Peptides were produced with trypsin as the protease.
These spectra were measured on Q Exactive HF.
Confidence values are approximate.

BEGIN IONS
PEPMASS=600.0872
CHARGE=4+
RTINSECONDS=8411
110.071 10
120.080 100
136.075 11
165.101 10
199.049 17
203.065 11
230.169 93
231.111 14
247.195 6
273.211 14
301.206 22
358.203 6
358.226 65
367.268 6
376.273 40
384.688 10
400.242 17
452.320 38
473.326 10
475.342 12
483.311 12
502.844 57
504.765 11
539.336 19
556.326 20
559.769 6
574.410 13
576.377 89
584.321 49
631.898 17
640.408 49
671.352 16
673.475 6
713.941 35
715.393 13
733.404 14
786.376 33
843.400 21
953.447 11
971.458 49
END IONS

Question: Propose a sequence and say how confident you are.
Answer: (+229.16)-AGPESDGQFQFTGIK(+229.16)K(+229.16) - 99%

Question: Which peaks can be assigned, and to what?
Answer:
376.273  y1
367.268  y2^2+
452.320  y4^2+
502.844  y5^2+
576.377  y6^2+
640.408  y7^2+
713.941  y8^2+
301.206  b1
358.226  b2
584.321  b4
671.352  b5
786.376  b6
843.400  b7
971.458  b8
631.898  y7-NH3^2+
953.447  b8-H2O
273.211  a1
556.326  a4
203.065  int SD
120.080  imm(F)
230.169  cleaved tag

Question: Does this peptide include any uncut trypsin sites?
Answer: The missed-cleavage count is 1, with no cut after K15.